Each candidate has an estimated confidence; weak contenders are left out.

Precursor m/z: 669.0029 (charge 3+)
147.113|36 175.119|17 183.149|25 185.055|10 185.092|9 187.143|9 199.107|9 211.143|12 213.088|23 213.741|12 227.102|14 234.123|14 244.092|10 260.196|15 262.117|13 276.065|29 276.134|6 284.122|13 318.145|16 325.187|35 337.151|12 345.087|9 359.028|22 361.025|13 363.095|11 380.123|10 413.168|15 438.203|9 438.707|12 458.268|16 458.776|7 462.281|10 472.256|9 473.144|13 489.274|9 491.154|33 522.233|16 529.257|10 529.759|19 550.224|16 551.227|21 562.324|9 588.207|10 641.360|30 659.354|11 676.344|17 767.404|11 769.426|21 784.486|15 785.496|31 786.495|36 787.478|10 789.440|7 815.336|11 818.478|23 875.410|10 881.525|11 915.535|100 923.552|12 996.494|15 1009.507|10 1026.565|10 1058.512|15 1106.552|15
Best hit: C[Carbamidomethyl]DSQPINFQPPTTMIKK 0.99
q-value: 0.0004
Peak annotations: 915.535 (y8), 147.113 (y1), 325.187 (int. PIN), 491.154 (b4), 276.065 (b2), 818.478 (y7), 458.268 (y8^2+), 473.144 (b4-18), 363.095 (b3), 815.336 (b7), 1026.565 (y9-17), 588.207 (b5), 345.087 (b3-18), 472.256 (int. PINF)

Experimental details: Sample species: Dreissena polymorpha. Digestion protease: trypsin. Data were collected on Q Exactive HF.